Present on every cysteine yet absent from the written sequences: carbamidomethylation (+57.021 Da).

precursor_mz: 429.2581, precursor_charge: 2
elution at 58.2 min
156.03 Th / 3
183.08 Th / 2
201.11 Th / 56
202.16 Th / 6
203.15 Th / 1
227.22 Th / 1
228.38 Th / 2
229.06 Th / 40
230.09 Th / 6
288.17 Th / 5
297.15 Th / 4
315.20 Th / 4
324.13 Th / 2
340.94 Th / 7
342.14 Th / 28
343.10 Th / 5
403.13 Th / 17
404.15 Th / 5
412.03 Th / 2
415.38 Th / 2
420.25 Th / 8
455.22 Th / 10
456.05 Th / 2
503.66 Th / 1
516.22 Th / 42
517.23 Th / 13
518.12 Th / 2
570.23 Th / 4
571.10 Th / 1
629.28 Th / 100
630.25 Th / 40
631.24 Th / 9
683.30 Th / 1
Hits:
1. DILLDLR [medium]
2. DLLLDLR [very low]
Assigned peaks for the leading candidate:
- 201.11: a2
- 229.06: b2
- 288.17: y2
- 315.20: y5^2
- 324.13: b3-18
- 342.14: b3
- 403.13: y3
- 404.15: y3 isotope
- 420.25: prec-18^2
- 455.22: b4
- 456.05: b4 isotope
- 516.22: y4
- 517.23: y4 isotope
- 570.23: b5
- 571.10: b5 isotope
- 629.28: y5
- 630.25: y5 isotope
- 683.30: b6

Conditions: Digested with trypsin. The technique used to fragment the peptides was CID. Fragments were measured at unit resolution, so match them within 0.5 m/z.